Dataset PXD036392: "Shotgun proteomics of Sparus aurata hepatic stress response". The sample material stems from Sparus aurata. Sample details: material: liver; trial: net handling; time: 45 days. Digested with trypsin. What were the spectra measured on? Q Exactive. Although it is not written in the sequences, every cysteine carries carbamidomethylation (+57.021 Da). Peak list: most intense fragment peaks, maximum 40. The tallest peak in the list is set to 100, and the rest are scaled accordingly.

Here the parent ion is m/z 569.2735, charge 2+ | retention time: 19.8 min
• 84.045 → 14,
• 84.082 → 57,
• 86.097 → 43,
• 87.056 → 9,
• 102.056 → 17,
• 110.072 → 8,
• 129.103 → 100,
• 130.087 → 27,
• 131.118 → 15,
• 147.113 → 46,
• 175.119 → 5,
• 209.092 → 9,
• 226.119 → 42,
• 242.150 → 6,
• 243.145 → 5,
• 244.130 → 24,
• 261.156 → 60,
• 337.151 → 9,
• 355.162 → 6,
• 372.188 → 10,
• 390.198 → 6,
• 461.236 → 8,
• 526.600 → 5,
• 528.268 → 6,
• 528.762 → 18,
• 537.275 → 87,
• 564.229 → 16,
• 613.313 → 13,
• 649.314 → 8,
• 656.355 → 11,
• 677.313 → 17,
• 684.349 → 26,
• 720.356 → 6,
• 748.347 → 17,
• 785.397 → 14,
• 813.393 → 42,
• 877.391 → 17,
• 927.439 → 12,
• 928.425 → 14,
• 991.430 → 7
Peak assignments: imm(E-H2O) (84.045), imm(K-NH3) (84.082), imm(L/I) (86.097), imm(N) (87.056), imm(E) (102.056), y(1)-H2O+ (129.103), y(1)-NH3+ (130.087), y(1)+ (147.113), y(2)-H2O+ (243.145), y(2)-NH3+ (244.130), y(2)+ (261.156), y(3)-H2O+ (372.188), y(3)+ (390.198), y(4)+ (461.236), prec-CH4SO++ (537.275), b(4)+ (564.229), b(5)-CH4SO+ (613.313), a(5)+ (649.314), b(5)+ (677.313), b(6)-CH4SO+ (684.349), a(6)+ (720.356), b(6)+ (748.347), b(7)-CH4SO+ (813.393), b(7)+ (877.391), b(8)-CH4SO+ (927.439), b(8)+ (991.430)
Best hit: RM(+15.99)EMLAENK
Estimated probability: 55%
Could also be: RMEM(+15.99)LAENK 40%
Protein's organism: Sparus aurata